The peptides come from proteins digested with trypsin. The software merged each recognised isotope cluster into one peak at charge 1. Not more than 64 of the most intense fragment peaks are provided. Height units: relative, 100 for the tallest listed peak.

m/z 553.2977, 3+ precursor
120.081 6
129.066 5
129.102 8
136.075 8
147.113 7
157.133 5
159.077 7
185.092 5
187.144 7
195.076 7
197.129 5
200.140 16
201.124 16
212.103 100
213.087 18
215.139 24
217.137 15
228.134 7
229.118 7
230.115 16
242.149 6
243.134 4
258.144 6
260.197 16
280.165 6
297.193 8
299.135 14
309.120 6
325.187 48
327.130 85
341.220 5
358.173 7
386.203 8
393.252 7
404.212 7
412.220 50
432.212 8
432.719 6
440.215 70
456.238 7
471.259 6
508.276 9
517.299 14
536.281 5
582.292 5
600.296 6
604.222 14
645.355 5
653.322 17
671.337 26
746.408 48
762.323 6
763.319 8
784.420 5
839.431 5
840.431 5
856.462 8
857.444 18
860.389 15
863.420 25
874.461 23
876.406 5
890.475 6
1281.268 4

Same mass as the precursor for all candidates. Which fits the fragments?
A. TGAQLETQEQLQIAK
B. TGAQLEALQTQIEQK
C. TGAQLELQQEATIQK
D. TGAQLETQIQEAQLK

Candidate B: TGAQLEALQTQIEQK.

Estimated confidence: high
Marked peaks:
y1-H2O	129.102
y1	147.113
b2	159.077
b3-H2O	212.103
b3	230.115
y2-NH3	258.144
b4	358.173
y3-H2O	386.203
y3	404.212
b5	471.259
y4	517.299
b6-H2O	582.292
b6	600.296
y5	645.355
b7-H2O	653.322
b7	671.337
y6	746.408
b8	784.420
y7-H2O	856.462
y7-NH3	857.444
y7	874.461